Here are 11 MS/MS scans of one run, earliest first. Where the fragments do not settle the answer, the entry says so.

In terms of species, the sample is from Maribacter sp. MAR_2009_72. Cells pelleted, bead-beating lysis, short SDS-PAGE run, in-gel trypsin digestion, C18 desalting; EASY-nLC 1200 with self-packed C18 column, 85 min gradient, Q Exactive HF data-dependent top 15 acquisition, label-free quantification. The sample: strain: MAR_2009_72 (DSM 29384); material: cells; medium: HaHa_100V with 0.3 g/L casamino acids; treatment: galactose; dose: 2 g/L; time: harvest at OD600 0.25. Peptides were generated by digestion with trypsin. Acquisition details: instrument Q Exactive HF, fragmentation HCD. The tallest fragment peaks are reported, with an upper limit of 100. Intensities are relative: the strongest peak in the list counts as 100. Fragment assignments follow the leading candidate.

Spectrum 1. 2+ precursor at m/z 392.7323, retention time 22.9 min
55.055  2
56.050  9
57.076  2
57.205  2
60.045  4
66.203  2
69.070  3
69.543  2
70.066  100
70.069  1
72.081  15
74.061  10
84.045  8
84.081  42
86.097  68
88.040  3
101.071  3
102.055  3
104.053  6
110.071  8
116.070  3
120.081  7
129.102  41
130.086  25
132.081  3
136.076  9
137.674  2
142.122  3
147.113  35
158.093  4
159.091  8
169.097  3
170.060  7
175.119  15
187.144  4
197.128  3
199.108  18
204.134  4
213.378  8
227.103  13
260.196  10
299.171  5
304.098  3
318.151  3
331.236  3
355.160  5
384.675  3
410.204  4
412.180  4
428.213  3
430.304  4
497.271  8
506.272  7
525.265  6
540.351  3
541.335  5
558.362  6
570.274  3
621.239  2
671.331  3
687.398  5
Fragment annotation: 70.066: immonium P, 86.097: immonium L/I, 84.081: immonium K-NH3, 129.102: y1-H2O+, 147.113: y1+, 130.086: y1-NH3+, 199.108: a2+, 227.103: b2+, 260.196: y2+, 497.271: a5+, 84.045: immonium E-H2O, 525.265: b5+, 558.362: y5+, 299.171: internal QGL, 687.398: y6+, 355.160: b3+, 541.335: y5-NH3+, 412.180: b4+, 430.304: y4+, 102.055: immonium E, 428.213: internal EQGL, 101.071: immonium Q
Best candidate: PEQGLLK [0.99]
Theoretical neutral mass: 783.4491 Da
Precursor mass error: +1.3 ppm
Measured neutral mass: 783.450 Da

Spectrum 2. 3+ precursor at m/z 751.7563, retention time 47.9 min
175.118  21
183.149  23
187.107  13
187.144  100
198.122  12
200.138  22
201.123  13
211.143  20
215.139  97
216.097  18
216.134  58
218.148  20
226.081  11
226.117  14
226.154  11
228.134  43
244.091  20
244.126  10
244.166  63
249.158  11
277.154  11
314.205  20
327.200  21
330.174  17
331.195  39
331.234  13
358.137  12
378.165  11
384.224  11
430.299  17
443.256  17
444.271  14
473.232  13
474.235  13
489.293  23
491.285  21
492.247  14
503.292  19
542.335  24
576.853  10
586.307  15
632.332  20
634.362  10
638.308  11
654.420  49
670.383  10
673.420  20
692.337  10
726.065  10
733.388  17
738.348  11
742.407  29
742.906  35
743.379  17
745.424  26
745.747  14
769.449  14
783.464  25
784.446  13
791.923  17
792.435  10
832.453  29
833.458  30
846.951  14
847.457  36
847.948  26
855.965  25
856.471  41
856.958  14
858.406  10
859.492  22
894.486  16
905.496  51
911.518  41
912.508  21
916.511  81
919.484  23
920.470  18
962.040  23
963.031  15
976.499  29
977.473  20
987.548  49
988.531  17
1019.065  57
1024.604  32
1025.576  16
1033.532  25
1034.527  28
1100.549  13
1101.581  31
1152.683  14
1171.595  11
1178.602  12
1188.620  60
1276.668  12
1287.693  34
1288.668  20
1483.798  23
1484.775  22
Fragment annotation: 916.511: y10+, 1188.620: y13+, 987.548: y11+, 742.906: y16-NH3++, 1287.693: y14+, 1101.581: y12+, 742.407: y16-H2O++, 745.424: precursor-H2O+++, 1483.798: y16-H2O+, 859.492: y9+, 200.138: y2-H2O+, 1484.775: y16-NH3+, 244.091: internal GGE, 673.420: y7+, 314.205: y3-NH3+, 218.148: y2+, 430.299: y4+, 1025.576: y21-H2O++, 586.307: y13-NH3++, 745.747: precursor-NH3+++, 201.123: y2-NH3+, 784.446: y8-H2O+, 331.234: y3+, 226.081: internal GGE-H2O, 1171.595: y13-NH3+
Best candidate: AIEAPLRTIVSNAGGEGSVVIAK via the M+1 peak [0.90]
Theoretical neutral mass: 2251.2536 Da
Measured neutral mass: 2252.247 Da (M+1 peak)

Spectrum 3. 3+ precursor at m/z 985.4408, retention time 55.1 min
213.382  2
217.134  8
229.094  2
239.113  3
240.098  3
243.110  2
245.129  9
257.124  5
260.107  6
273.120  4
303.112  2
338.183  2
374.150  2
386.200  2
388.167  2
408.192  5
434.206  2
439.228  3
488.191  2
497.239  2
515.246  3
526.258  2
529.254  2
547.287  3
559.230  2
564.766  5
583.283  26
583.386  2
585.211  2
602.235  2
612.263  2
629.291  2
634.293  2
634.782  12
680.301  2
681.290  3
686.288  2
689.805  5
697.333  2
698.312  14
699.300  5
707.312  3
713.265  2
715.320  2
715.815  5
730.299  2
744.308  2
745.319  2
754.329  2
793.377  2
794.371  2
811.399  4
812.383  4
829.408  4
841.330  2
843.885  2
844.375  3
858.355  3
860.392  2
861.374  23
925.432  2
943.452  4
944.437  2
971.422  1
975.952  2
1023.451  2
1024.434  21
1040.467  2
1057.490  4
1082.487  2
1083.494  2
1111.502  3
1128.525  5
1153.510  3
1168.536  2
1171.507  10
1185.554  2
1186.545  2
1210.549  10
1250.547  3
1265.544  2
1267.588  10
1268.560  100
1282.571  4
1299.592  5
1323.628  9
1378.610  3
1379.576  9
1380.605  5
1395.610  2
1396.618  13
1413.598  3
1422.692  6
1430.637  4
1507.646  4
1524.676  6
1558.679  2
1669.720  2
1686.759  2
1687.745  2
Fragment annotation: 1268.560: y10+, 583.283: y5+, 861.374: y7+, 1024.434: y8+, 698.312: y6+, 1396.618: y11+, 634.782: y10++, 1171.507: y9+, 1379.576: y11-NH3+, 245.129: internal PF, 217.134: internal PF-CO, 260.107: internal MQ, 1524.676: y12+, 1128.525: b12+, 257.124: internal QQ, 699.300: b8-NH3+, 1299.592: b14+, 408.192: internal PFY, 689.805: y11-H2O++, 1430.637: b15+, 811.399: b9-H2O+, 1282.571: b14-NH3+, 1507.646: y12-NH3+, 1057.490: b11+, 829.408: b9+, 943.452: b10+, 812.383: b9-NH3+, 273.120: internal GSGA, 681.290: y6-NH3+, 1111.502: b12-NH3+, 1250.547: y10-H2O+, 1378.610: y11-H2O+, 1413.598: b15-NH3+, 1153.510: y9-H2O+, 439.228: y3+, 515.246: b6+, 754.329: y12-NH3++, 388.167: internal MQQ, 612.263: b7-NH3+, 1040.467: b11-NH3+, 1686.759: b17+, 629.291: b7+, 374.150: internal NMQ, 338.183: y2+, 1168.536: b13-NH3+, 1669.720: b17-NH3+, 1185.554: b13+, 497.239: b6-H2O+, 680.301: y6-H2O+, 1558.679: b16+, 243.110: internal NAG, 925.432: b10-H2O+, 229.094: internal NN, 526.258: y4+, 303.112: internal GNM, 386.200: b5+
Best candidate: IGSGAENSINNAGNMQQPFYYN(+0.98)GSTYR [0.98]
Theoretical neutral mass: 2953.2937 Da
Precursor mass error: +2.3 ppm
Measured neutral mass: 2953.301 Da

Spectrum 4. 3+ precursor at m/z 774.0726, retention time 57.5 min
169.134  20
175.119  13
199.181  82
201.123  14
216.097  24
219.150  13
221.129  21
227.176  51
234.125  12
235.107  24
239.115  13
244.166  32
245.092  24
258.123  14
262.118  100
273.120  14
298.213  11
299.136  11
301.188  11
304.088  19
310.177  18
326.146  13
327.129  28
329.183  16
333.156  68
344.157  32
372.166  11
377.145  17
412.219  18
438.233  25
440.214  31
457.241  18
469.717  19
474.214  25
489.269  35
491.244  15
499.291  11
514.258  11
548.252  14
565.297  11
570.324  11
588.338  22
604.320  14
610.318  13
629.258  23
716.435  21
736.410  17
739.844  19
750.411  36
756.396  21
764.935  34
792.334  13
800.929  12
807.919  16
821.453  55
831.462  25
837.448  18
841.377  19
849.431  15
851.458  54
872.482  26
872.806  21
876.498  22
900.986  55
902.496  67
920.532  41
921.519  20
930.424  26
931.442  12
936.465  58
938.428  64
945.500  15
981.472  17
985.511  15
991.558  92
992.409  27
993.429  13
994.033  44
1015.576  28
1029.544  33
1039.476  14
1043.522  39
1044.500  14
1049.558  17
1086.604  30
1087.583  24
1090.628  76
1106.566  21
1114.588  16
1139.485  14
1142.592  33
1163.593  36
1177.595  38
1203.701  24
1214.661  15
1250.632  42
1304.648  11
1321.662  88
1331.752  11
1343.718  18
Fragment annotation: 262.118: b2+, 333.156: b3+, 902.496: y9+, 900.986: y17++, 851.458: y16++, 994.033: y18++, 489.269: y5+, 1029.544: b19++, 1086.604: y11+, 1015.576: y10+, 831.462: y8+, 245.092: b2-NH3+, 588.338: y6+, 716.435: y7+, 457.241: internal KEQA, 1343.718: y13+, 736.410: y14++, 1214.661: y12+, 985.511: y18-NH3++, 800.929: y15++, 234.125: a2+, 499.291: y10-H2O++, 1304.648: b11+, 570.324: y6-H2O+, 372.166: internal NAW
Best candidate: FNAWVTEKEQAIADKVGGLDK via the M+1 peak [0.99]
Theoretical neutral mass: 2318.1907 Da
Measured neutral mass: 2319.196 Da (M+1 peak)

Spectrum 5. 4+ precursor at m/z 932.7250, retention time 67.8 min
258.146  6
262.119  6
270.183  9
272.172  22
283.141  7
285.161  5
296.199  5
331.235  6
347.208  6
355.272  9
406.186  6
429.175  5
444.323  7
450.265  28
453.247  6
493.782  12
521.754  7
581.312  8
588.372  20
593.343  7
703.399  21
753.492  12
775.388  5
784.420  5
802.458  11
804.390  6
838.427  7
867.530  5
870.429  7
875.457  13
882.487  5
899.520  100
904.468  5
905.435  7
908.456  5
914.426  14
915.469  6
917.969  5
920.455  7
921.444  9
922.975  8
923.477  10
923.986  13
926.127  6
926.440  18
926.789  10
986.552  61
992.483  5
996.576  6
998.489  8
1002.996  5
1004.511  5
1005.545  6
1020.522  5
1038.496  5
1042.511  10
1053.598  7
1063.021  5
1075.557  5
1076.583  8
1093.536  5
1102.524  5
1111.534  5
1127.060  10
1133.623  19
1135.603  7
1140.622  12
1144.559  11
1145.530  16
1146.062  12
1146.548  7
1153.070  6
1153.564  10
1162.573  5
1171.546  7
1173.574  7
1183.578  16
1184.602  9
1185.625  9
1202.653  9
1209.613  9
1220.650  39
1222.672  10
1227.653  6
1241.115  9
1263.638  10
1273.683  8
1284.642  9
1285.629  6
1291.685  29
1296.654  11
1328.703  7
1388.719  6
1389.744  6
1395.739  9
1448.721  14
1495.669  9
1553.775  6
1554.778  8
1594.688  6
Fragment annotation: 899.520: y9+, 986.552: y10+, 1220.650: y12+, 1291.685: y13+, 450.265: y9++, 703.399: y7+, 588.372: y6+, 1133.623: y11+, 753.492: b7+, 493.782: y10++, 1140.622: b11+, 802.458: y8+, 1153.564: b23-NH3++, 1202.653: y12-H2O+, 1209.613: b24-H2O++, 270.183: b3+, 998.489: y20-NH3++, 1273.683: y13-H2O+, 1328.703: b13+, 1053.598: b10+, 444.323: y4+, 1285.629: y26-NH3++, 258.146: internal KE, 262.119: internal NF, 1227.653: b12+, 331.235: y3+, 996.576: b9+, 1153.070: b23-H2O++, 882.487: y9-NH3+, 867.530: b8+, 1038.496: b21-NH3++, 1102.524: b22-H2O++, 1162.573: y23-H2O++, 1111.534: b22++
Best candidate: VLGIKEINEGSSTGTNNFSSGETIASFSPVDGSLIAK via the M+1 peak [0.95]
Theoretical neutral mass: 3725.8636 Da
Measured neutral mass: 3726.871 Da (M+1 peak)

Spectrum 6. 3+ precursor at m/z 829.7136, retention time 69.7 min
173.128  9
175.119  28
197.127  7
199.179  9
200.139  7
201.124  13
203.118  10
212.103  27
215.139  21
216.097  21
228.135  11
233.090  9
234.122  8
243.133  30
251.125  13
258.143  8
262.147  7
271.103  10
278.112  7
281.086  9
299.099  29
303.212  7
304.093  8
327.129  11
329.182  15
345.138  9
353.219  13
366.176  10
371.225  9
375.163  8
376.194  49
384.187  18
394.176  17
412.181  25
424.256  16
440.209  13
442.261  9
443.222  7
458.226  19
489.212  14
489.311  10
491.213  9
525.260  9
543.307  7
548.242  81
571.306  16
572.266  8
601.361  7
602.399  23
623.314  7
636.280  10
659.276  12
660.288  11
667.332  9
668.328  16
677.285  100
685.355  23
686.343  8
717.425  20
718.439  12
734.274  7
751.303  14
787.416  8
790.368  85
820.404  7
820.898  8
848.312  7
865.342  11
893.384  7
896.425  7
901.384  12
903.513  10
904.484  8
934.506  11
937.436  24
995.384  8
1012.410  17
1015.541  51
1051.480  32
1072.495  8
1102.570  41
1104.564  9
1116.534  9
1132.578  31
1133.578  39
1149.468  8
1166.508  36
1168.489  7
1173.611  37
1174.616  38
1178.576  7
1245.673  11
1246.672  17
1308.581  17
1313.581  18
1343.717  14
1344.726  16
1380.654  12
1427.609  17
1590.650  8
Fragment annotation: 677.285: y6+, 790.368: y7+, 548.242: y5+, 376.194: y3+, 1166.508: y10+, 1051.480: y9+, 243.133: b2+, 175.119: y1+, 937.436: y8+, 685.355: b6+, 215.139: a2+, 458.226: b4+, 1313.581: y11+, 1427.609: y12+, 571.306: b5+, 668.328: b6-NH3+, 329.182: internal SQL, 751.303: internal PNYNFD, 489.212: internal NPNY, 440.209: b4-H2O+, 901.384: y15++, 659.276: y6-H2O+, 327.129: internal ESQ-H2O, 636.280: internal PNYNF, 667.332: b6-H2O+, 345.138: internal ESQ, 491.213: y4+, 1149.468: y10-NH3+, 443.222: internal SQLN
Best candidate: IESQLNPNYNFDNFLEGDSNR via the M+1 peak [0.98]
Theoretical neutral mass: 2485.1146 Da
Measured neutral mass: 2486.119 Da (M+1 peak)

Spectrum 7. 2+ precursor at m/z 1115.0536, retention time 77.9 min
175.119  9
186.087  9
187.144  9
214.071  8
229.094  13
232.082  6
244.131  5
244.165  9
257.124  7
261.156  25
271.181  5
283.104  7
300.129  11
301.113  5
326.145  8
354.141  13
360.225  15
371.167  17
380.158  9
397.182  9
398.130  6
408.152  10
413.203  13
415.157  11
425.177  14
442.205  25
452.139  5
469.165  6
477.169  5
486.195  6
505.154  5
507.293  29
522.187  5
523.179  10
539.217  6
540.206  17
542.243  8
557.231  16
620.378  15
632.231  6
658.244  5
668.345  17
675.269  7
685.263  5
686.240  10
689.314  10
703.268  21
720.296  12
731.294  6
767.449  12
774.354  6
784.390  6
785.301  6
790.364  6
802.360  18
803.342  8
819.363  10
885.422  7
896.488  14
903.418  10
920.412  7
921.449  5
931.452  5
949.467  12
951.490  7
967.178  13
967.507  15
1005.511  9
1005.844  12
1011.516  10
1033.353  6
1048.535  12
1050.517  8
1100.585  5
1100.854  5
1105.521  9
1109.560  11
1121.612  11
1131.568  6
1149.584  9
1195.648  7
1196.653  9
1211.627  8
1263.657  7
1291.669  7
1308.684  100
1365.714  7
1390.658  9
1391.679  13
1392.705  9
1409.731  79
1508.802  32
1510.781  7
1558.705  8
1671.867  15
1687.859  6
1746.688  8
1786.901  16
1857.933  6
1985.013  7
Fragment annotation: 1308.684: y11+, 1409.731: y12+, 1508.802: y13+, 507.293: y4+, 442.205: b5+, 261.156: y2+, 703.268: b7-NH3+, 540.206: b6-NH3+, 371.167: b4+, 557.231: b6+, 1786.901: y15+, 620.378: y5+, 1671.867: y14+, 360.225: y3+, 896.488: y7+, 425.177: b5-NH3+, 354.141: b4-NH3+, 229.094: internal NN, 413.203: internal PSLD, 767.449: y6+, 720.296: b7+, 300.129: internal ANN, 415.157: internal NNAD, 1011.516: y8+, 819.363: b8+, 689.314: internal PSLDEF, 186.087: internal AN, 1392.705: y12-NH3+, 542.243: internal PSLDE, 1211.627: y10+, 257.124: b3+, 1291.669: y11-NH3+, 920.412: b9+, 539.217: b6-H2O+, 1857.933: y16+, 301.113: internal NAD, 244.131: y2-NH3+
Best candidate: AANNADYVTPSLDEFLFVNK via the M+1 peak [0.99]
Theoretical neutral mass: 2227.0797 Da
Measured neutral mass: 2228.093 Da (M+1 peak)

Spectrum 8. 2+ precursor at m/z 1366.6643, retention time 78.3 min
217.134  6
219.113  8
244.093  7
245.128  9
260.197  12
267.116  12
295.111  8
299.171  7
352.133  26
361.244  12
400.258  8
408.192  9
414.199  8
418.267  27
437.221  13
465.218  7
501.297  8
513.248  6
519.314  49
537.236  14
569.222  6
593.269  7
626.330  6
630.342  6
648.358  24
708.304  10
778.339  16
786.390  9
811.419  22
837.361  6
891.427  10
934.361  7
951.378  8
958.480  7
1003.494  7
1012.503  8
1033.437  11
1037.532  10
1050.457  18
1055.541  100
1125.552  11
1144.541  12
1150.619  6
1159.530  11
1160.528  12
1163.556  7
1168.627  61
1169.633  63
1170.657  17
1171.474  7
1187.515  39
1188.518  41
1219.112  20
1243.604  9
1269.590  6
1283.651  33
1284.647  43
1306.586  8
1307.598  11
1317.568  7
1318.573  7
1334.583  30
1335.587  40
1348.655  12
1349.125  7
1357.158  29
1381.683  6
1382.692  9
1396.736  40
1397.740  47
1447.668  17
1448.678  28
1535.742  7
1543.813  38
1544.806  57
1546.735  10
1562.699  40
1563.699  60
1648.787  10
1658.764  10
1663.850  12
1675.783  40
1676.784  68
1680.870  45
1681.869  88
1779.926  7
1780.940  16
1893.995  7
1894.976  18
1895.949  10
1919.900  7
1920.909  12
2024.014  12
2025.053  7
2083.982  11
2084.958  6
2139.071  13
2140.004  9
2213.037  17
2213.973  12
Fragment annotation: 1055.541: y9+, 1681.869: y14+ 13C, 1676.784: b14+ 13C, 1169.633: y10+ 13C, 1168.627: y10+, 1563.699: b13+ 13C, 1544.806: y13+ 13C, 519.314: y5+, 1397.740: y12+ 13C, 1680.870: y14+, 1284.647: y11+ 13C, 1188.518: b10+ 13C, 1396.736: y12+, 1335.587: b11+ 13C, 1675.783: b14+, 1562.699: b13+, 1187.515: b10+, 1543.813: y13+, 1283.651: y11+, 1334.583: b11+, 1357.158: precursor-NH3++, 1448.678: b12+ 13C, 418.267: y4+, 352.133: b3+, 648.358: y6+, 811.419: y7+, 1050.457: b9+, 1447.668: b12+, 1780.940: y15+ 13C, 537.236: internal PFYE, 437.221: a4+, 260.197: y2+, 1920.909: b16+ 13C, 1663.850: y14-NH3+, 267.116: a2+, 361.244: y3+, 1307.598: a11+ 13C, 1033.437: b9-NH3+, 1658.764: b14-NH3+, 1037.532: y9-H2O+, 708.304: b6+, 245.128: internal PF, 408.192: internal PFY, 400.258: y4-H2O+, 414.199: internal GLQD, 1306.586: a11+, 295.111: b2+, 244.093: internal QD, 1779.926: y15+, 1919.900: b16+, 958.480: y8+, 1318.573: b11-NH3+ 13C, 1317.568: b11-NH3+, 465.218: b4+, 934.361: b8-NH3+, 1003.494: y17-NH3++, 299.171: internal GLQ, 217.134: internal PF-CO, 513.248: internal HFLD, 630.342: y6-H2O+, 1150.619: y10-H2O+
Best candidate: YMGLQDENVHFLDLPFYETGTIK via the M+2 peak [0.99]
Theoretical neutral mass: 2729.3047 Da
Measured neutral mass: 2731.314 Da (M+2 peak)

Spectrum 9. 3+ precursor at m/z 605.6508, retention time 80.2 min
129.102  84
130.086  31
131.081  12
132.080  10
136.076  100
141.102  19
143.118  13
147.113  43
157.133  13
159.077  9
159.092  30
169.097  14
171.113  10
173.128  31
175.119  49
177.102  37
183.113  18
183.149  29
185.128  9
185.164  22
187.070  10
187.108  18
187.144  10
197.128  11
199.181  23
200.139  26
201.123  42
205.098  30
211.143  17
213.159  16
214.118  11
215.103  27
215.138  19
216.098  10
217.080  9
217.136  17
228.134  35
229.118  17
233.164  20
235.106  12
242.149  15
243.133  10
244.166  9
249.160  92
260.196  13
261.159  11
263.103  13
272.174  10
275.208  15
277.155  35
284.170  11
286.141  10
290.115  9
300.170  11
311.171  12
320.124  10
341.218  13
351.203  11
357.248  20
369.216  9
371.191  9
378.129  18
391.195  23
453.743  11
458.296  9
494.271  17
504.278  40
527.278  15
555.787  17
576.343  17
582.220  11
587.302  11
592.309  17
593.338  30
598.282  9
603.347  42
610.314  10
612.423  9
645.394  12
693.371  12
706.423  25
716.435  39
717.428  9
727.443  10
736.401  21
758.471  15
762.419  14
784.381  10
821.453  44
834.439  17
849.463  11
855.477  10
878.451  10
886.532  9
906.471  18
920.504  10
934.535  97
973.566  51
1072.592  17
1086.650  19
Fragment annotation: 129.102: y1-H2O+, 973.566: y8+, 147.113: y1+, 177.102: a2+, 130.086: y1-NH3+, 205.098: b2+, 1086.650: y9+, 834.439: y14++, 275.208: y2+, 758.471: y6+, 645.394: y5+, 582.220: b5+, 886.532: y7+
Best candidate: FGFDDFLSQIQ(+0.98)QIKK [0.55]; alternatively FGFDDFLSQIQQ(+0.98)IKK [0.35]
Measured neutral mass: 1813.931 Da

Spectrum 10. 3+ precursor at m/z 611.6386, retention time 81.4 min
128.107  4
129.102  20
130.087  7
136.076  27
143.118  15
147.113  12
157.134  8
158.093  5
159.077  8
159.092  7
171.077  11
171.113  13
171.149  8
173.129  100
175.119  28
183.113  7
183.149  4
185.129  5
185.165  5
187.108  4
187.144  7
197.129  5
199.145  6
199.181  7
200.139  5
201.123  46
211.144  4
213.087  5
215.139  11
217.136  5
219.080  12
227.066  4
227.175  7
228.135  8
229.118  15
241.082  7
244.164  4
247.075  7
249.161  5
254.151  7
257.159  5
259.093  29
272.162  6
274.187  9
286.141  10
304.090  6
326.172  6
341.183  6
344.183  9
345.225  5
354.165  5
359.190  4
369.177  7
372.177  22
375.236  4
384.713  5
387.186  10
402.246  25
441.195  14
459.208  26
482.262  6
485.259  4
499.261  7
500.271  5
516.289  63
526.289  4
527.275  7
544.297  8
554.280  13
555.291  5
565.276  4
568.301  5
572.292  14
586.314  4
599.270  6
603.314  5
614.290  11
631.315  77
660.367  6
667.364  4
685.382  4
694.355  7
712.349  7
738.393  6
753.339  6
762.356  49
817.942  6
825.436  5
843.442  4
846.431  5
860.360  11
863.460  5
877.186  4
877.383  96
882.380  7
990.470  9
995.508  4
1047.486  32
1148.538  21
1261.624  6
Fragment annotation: 173.129: a2+, 877.383: y8+, 631.315: y6+, 516.289: y5+, 762.356: y7+, 201.123: b2+, 1047.486: y10+, 259.093: internal E(+14.02)D, 175.119: y1+, 459.208: b4+, 402.246: y4+, 372.177: internal IE(+14.02)D, 1148.538: y11+, 229.118: internal DI, 143.118: internal GL-CO, 572.292: b5+, 441.195: b4-H2O+, 554.280: b5-H2O+, 171.113: internal GL, 219.080: internal DM-CO, 614.290: y6-NH3+, 860.360: y8-NH3+, 215.139: internal LT, 286.141: internal GLD, 387.186: internal TGLD, 990.470: y9+, 274.187: y2+, 344.183: b3+, 228.135: internal GAV, 159.077: internal TG, 544.297: a5+, 241.082: internal E(+14.02)D-H2O, 227.175: internal IL, 183.113: b2-H2O+, 187.144: internal LT-CO, 254.151: internal LTG-H2O, 499.261: y5-NH3+, 247.075: internal DM, 199.181: internal IL-CO, 272.162: internal LTG, 326.172: b3-H2O+, 1261.624: y12+, 825.436: b8-H2O+, 257.159: y2-NH3+, 345.225: y3+, 197.129: internal LT-H2O, 158.093: y1-NH3+, 354.165: internal IE(+14.02)D-H2O, 485.259: internal IE(+14.02)DI, 685.382: b6+, 667.364: b6-H2O+, 843.442: b8+
Best candidate: SIE(+14.02)DILTGLDMDNGAVR [0.90]
Theoretical neutral mass: 1831.8986 Da
Precursor mass error: -2.5 ppm
Measured neutral mass: 1831.894 Da

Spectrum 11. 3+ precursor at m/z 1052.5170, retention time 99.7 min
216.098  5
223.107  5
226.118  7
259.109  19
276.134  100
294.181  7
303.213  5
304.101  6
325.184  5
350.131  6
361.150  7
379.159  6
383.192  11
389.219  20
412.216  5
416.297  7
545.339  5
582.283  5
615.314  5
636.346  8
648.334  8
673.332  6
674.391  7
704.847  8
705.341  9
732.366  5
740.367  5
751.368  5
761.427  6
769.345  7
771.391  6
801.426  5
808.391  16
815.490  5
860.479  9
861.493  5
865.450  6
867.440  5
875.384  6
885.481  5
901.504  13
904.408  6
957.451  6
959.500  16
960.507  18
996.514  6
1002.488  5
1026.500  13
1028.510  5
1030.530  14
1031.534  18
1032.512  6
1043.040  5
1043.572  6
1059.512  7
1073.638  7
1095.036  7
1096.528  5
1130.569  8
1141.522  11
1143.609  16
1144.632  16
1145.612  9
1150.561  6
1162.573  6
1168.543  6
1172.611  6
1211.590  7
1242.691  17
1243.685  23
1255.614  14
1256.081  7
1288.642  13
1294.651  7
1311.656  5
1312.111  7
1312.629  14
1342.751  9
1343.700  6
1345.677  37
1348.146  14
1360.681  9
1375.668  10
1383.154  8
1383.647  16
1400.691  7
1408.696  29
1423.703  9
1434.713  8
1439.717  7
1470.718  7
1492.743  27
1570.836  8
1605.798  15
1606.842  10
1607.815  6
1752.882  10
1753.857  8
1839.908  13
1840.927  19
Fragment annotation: 276.134: b2+, 1345.677: y12+, 1492.743: y13+, 389.219: b3+, 1840.927: y16+ 13C, 259.109: b2-NH3+, 1383.647: y25++, 1605.798: y14+, 1348.146: y24++, 1312.629: y23++, 1255.614: y22++, 1288.642: y11+, 1839.908: y16+, 901.504: y7+, 1752.882: y15+, 1130.569: y9+, 1059.512: y18++, 1095.036: y19++, 416.297: y3+, 674.391: y5+, 350.131: internal AN(+0.98)Y, 673.332: y12++, 1168.543: y20++, 303.213: y2+, 545.339: y4+, 732.366: b7+, 216.098: internal GGT
Best candidate: FQIAANSSFAN(+0.98)YSFLFGGTNDNLEELKR via the M+1 peak [0.45]; alternatively FQIAANSSFANYSFLFGGTNDNLEELKR via the M+2 peak [0.40]
Measured neutral mass: 3154.529 Da (M+1 peak)